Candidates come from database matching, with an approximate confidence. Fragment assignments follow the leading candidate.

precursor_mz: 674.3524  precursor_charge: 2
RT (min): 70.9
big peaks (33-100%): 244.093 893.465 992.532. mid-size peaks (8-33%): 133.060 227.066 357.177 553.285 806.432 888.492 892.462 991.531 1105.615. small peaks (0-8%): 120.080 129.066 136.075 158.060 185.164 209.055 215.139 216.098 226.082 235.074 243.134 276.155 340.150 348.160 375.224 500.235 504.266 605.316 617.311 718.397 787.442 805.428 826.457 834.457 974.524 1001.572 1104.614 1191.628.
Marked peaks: internal LT at 215.139, a2 at 216.098, b2-H2O at 226.082, b2-NH3 at 227.066, b2 at 244.093, y2 at 276.155, b3-NH3 at 340.150, b3 at 357.177, y3 at 375.224, y4 at 504.266, y5 at 605.316, y6 at 718.397, y7 at 805.428, y8 at 892.462, y9 at 991.531, y10 at 1104.614
Proposed peptide: DQIVSSLTEVEK - 0.99
Mods: none | Elemental formula: C57H98N14O23 | Monoisotopic mass: 1346.6929 Da | Mass error: -2.0 ppm | Intensity explained: 49% | Order not fixed by the main ion series: D1-Q2, E11-K12

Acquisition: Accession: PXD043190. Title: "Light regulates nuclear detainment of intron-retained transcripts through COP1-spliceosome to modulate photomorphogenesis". The biological material was derived from Arabidopsis thaliana. Peptides were generated by digestion with trypsin. Measured on Orbitrap Fusion (HCD).